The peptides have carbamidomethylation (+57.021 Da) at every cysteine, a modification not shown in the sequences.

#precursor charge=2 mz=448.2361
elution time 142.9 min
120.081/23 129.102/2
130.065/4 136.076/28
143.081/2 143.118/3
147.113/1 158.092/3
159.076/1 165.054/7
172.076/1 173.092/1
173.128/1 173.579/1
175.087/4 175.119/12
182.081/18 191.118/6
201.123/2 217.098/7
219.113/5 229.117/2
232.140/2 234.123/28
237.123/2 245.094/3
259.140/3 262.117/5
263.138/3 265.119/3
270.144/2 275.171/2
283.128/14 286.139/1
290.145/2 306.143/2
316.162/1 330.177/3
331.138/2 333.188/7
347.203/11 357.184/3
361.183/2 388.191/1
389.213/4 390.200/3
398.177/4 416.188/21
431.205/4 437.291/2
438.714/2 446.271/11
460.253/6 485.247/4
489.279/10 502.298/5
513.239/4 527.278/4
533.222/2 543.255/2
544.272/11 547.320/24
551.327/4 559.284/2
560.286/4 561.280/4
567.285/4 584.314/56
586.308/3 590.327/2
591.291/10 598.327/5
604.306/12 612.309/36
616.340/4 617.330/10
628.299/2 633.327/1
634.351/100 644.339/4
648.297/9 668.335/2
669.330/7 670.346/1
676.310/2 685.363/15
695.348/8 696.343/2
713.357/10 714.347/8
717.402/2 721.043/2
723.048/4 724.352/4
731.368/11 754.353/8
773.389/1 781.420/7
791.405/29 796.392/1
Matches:
#1 NFSTVATR (high)
Mods: none
Chemical formula: C38H62N12O13
Monoisotopic mass: 894.4559 Da
Bond coverage: 6 of 7
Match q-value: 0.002
Source protein: Small ribosomal subunit protein uS2 (rpsB, A0A857A8H1)
Species: Schaalia odontolytica
Precursor neutral mass: 894.458 Da
Stretches of unproven order: A6-T7
Assigned peaks: imm. F (120.081); y1-NH3 (158.092); y1 (175.119); a2 (234.123); b2-NH3 (245.094); y2-NH3 (259.140); b2 (262.117); y3-NH3 (330.177); b3-H2O (331.138); y3 (347.203); y4 (446.271); y5 (547.320); y6-H2O (616.340); y6-NH3 (617.330); y6 (634.351); y7 (781.420)

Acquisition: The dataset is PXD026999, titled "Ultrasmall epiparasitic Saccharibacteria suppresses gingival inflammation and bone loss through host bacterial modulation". The biological source of the sample is Schaalia odontolytica. Sample details: material: cell wall; medium: brain heart infusion (BHI) broth; time: 24 h growth; extract: mutanolysin-released cell wall proteins. Enzymatic digestion was performed using trypsin. Instrument used: Orbitrap Fusion.